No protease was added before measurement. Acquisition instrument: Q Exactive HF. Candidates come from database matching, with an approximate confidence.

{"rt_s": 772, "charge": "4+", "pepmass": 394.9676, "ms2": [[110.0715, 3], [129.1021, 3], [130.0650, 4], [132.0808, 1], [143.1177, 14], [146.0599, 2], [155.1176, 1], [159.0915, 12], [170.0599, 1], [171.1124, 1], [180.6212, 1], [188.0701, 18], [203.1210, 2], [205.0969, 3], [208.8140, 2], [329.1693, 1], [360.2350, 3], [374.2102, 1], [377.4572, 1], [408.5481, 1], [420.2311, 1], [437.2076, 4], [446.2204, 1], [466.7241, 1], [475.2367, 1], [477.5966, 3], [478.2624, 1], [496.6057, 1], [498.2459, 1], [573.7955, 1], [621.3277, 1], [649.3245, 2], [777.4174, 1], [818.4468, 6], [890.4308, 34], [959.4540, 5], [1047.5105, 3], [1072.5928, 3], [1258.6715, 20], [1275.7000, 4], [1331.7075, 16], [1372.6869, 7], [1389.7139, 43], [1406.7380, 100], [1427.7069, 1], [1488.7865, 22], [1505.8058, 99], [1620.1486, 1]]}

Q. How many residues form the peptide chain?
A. It contains 13 residues.

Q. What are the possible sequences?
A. AVMWRRKSSDRKG
Estimated probability: 0.99

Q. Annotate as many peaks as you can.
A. [(143.1177, "a(2)+"), (159.0915, "y(4)+++"), (171.1124, "b(2)+"), (180.6212, "y(3)++"), (360.2350, "y(3)+"), (649.3245, "y(6)+"), (777.4174, "y(7)+"), (1072.5928, "y(9)-NH3+"), (1258.6715, "y(10)-NH3+"), (1275.7000, "y(10)+"), (1389.7139, "y(11)-NH3+"), (1406.7380, "y(11)+"), (1488.7865, "y(12)-NH3+"), (1505.8058, "y(12)+")]

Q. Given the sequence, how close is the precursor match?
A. The calculated m/z is 394.9677, so the error is -0.2 ppm.